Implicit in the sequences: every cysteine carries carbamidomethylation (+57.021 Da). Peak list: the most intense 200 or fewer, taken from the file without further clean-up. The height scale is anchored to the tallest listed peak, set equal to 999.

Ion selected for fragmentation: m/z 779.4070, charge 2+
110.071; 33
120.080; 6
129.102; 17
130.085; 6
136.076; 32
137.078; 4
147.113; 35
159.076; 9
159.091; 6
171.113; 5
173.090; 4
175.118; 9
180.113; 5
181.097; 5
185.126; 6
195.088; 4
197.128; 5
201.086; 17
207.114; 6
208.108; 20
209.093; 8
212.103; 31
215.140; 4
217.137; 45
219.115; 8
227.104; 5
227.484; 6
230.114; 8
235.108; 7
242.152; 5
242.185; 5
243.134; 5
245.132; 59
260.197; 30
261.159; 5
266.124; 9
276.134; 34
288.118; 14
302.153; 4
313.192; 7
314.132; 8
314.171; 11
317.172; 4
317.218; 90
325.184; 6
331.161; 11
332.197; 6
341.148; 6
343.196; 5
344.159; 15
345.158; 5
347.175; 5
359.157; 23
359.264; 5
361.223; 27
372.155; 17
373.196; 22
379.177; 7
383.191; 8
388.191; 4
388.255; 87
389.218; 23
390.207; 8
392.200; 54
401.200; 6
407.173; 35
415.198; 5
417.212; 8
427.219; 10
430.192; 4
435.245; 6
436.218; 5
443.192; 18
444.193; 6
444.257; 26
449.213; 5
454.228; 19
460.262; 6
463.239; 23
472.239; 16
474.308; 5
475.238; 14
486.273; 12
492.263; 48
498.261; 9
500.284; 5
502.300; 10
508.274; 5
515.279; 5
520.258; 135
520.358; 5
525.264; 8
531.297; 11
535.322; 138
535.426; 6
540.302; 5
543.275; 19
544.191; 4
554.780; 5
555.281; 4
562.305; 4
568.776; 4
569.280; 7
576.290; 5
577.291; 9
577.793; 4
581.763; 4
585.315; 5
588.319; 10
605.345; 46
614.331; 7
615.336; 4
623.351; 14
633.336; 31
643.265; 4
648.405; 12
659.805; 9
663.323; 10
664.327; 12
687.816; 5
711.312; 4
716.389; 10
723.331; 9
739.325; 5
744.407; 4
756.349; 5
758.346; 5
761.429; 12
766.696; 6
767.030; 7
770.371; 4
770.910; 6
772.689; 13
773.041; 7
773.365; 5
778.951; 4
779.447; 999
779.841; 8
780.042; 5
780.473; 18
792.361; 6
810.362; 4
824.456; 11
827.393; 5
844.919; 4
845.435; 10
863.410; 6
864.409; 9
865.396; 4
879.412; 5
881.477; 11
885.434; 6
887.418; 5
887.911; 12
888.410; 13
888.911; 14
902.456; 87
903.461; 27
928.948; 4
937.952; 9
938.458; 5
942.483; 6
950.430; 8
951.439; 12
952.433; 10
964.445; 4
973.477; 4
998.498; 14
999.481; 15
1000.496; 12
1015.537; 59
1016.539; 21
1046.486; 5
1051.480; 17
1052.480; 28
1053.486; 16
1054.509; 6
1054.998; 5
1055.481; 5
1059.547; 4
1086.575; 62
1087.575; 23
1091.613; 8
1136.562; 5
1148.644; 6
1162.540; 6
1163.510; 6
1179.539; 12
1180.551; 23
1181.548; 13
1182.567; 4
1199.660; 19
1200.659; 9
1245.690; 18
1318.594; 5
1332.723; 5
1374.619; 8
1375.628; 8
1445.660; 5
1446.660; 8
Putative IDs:
* ASAELALGENNEVLK, probability 0.99
PTMs: none; Calculated monoisotopic mass: 1556.8046 Da; Mass error: -3.3 ppm; Intensity explained: 17%; Backbone bonds with an ion: 11 of 14; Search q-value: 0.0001; Precursor neutral mass: 1556.799 Da; Order not shown by the fragments: A1-S2, N10-E12
Assignments: 129.102 y1-H2O, 130.085 y1-NH3, 147.113 y1, 159.076 b2, 212.103 b3-H2O, 230.114 b3, 242.185 y2-H2O, 260.197 y2, 288.118 int SAE, 314.171 int AEL, 331.161 a4, 341.148 b4-H2O, 359.157 b4, 359.264 y3, 401.200 int SAEL, 454.228 b5-H2O, 472.239 b5, 508.274 y9²⁺, 515.279 a6, 525.264 b6-H2O, 543.275 b6, 585.315 y5-NH3, 716.389 y6, 845.435 y7, 885.434 y8-NH3, 902.456 y8, 903.461 y8 isotope, 1015.537 y9, 1016.539 y9 isotope, 1086.575 y10, 1087.575 y10 isotope, 1199.660 y11, 1200.659 y11 isotope
Looks chimeric with: QPYAVSELAGHQTSAESWGTGR, charge 3, m/z 778.03; its peaks: 175.118 y1, 390.207 y4, 576.290 y5, 663.323 y6, 792.361 y7, 950.430 y9, 1051.480 y10, 1179.539 y11

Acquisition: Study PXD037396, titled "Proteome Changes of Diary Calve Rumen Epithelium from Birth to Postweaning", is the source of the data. In terms of species, the sample is from Bos taurus. Recorded for this sample: strain: Holstein; material: rumen epithelium. The enzyme used for digestion was trypsin. Fragmentation by HCD; spectra measured on Q Exactive HF.